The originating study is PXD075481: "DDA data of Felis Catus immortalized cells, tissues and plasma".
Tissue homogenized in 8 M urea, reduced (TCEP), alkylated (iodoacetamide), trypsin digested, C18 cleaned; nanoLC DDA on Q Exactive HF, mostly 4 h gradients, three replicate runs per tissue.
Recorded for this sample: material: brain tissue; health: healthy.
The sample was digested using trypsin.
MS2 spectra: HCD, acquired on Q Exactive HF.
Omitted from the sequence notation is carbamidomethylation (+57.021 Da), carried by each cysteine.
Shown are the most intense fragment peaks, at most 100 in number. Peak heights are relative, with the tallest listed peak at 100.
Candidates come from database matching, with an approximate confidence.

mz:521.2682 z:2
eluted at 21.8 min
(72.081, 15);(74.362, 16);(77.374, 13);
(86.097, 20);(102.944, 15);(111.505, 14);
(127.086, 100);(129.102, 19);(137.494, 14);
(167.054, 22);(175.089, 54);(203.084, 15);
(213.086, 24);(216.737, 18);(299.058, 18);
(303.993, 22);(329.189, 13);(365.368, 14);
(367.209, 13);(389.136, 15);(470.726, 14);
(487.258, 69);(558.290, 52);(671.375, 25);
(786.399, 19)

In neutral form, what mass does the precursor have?
That works out to 1040.522 Da: (m/z − 1.00728) × 2.

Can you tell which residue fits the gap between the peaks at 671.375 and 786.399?
For a gap of 115.024, the match is aspartate (D), with residue mass 115.027.

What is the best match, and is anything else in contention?
TGPDLASAPGR [0.99]

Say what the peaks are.
86.10 is L/I immonium; 329.19 is y3+; 487.26 is y5+; 558.29 is y6+; 671.38 is y7+; 786.40 is y8+

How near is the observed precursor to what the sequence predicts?
Calculated m/z: 521.2698; error: -3.1 ppm.

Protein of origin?
Rabphilin 3A (RPH3A, A0ABI7YCX7), residues 231 to 241.